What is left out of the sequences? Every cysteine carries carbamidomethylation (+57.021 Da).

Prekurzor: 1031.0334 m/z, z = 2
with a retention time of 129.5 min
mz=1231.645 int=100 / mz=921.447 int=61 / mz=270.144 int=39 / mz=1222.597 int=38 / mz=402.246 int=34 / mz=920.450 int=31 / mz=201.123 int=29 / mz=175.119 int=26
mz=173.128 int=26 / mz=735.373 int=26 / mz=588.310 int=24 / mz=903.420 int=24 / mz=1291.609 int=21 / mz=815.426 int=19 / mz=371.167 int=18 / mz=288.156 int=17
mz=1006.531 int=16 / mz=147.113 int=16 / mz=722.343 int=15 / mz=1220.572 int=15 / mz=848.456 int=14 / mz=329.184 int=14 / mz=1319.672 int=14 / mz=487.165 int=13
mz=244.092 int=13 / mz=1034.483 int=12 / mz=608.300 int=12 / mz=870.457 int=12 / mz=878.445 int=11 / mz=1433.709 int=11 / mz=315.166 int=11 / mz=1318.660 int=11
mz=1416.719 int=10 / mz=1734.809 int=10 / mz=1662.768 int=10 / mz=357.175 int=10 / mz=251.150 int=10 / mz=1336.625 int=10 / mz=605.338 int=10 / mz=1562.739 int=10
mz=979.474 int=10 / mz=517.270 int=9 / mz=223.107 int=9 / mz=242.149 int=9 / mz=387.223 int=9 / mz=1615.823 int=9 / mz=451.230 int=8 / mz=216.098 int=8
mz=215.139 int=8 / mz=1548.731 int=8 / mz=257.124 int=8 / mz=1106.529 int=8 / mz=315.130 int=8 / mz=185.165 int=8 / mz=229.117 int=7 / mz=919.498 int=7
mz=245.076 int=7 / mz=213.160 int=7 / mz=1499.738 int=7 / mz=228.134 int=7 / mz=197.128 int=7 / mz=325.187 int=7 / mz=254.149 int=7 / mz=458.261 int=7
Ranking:
1. ISSLVASLANANPTNGEQFK, probability 0.90
Mods: none
Formula: C89H145N25O31
Calculated mass: 2060.0538 Da
Precursor error: -0.8 ppm
Matched intensity: 27%
Backbone bonds with an ion: 7 of 19
Taxon: Schistosoma mansoni
Annotated peaks:
147.113	y1
173.128	a2
201.123	b2
257.124	ANA internal
270.144	b3-18
288.156	b3
315.130	GEQ internal
371.167	ANAN internal
387.223	SSLV internal
608.300	y5
722.343	y6
878.445	y17-18^2+
903.420	y8-17
920.450	y8
1034.483	y9

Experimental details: Species of origin: Schistosoma mansoni. Conditions of this sample: material: male head; time: adult, 45 days after mouse infection; sex: male. Digested with trypsin.